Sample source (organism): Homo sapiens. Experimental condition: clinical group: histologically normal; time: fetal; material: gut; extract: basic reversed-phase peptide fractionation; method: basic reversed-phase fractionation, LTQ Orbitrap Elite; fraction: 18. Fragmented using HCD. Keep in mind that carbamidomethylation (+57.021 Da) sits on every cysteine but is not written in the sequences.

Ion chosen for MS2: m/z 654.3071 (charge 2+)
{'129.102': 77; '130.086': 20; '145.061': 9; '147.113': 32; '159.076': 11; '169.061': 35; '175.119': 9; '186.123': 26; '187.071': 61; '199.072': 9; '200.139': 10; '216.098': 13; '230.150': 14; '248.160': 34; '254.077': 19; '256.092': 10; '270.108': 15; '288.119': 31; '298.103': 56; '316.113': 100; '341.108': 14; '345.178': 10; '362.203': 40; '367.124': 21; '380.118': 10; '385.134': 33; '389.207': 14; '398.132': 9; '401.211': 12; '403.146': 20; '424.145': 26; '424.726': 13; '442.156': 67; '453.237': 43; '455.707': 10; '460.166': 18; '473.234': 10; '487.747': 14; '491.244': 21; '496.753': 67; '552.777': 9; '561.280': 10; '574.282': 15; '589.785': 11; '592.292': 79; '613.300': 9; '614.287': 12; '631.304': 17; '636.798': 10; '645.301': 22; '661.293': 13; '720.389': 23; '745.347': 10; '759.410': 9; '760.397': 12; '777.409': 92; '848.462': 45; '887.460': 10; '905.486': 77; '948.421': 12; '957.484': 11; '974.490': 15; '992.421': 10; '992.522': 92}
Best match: (+42.01)-SGESGAGKTENTK, 0.99
Modified residues: acetylation on the N-terminus | Chemical formula: C51H86N16O24 | Theoretical neutral mass: 1306.6001 Da | Share of listed intensity explained: 69% | Bonds covered: 12 of 12 | Protein's organism: Homo sapiens | Observed mass: 1306.600 Da | Order not fixed by the main ion series: none
Annotation: 147.113 y1+, 248.160 y2+, 362.203 y3+, 491.244 y4+, 592.292 y5+, 720.389 y6+, 777.409 y7+, 389.207 y7++, 424.726 y8++, 453.237 y9++, 496.753 y10++, 561.280 y11++, 589.785 y12++, 187.071 b2+, 316.113 b3+, 403.146 b4+, 460.166 b5+, 129.102 y1-H2O+, 130.086 y1-NH3+, 230.150 y2-H2O+, 345.178 y3-NH3+, 473.234 y4-H2O+, 574.282 y5-H2O+, 887.460 y9-H2O+, 974.490 y10-H2O+, 487.747 y10-H2O++, 169.061 b2-H2O+, 298.103 b3-H2O+, 385.134 b4-H2O+, 442.156 b5-H2O+, 159.076 a2+, 288.119 a3+, 645.301 prec-H2O++, 145.061 internal SG, 186.123 internal GK, 216.098 internal NT